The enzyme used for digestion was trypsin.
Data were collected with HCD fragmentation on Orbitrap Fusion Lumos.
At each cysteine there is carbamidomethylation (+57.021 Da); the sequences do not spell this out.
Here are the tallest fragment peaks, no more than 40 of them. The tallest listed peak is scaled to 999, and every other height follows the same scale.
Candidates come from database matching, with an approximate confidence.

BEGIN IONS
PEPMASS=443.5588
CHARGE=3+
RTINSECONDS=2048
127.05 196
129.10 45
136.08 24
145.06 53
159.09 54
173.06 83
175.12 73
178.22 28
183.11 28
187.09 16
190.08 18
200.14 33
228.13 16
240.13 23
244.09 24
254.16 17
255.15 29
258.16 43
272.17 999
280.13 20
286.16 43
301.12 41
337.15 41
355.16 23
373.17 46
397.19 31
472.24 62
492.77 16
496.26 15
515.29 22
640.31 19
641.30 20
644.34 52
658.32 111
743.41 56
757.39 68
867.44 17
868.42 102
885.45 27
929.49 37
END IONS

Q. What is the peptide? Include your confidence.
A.
#1 GDQVWVEKDPR 99%

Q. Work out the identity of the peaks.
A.
m/z 145.06: a2
m/z 159.09: imm(W)
m/z 173.06: b2
m/z 175.12: y1
m/z 200.14: internal QV-CO
m/z 228.13: internal QV
m/z 244.09: internal DQ
m/z 254.16: y2-H2O
m/z 255.15: y2-NH3
m/z 258.16: internal VW-CO
m/z 272.17: y2
m/z 286.16: internal VW
m/z 301.12: b3
m/z 355.16: internal EKD-H2O
m/z 373.17: internal EKD
m/z 472.24: internal VEKD
m/z 515.29: y4
m/z 644.34: y5
m/z 743.41: y6
m/z 929.49: y7

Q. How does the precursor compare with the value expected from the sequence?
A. theoretical_mz=443.5580; error=+1.9 ppm.

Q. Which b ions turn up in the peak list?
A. b2 and b3.

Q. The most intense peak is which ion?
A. m/z 272.17 is assigned as y2, that is, the last 2 residues (PR), charge 1+.

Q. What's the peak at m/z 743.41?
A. It is y6 at m/z 743.41: the last 6 residues (VEKDPR), charge 1+.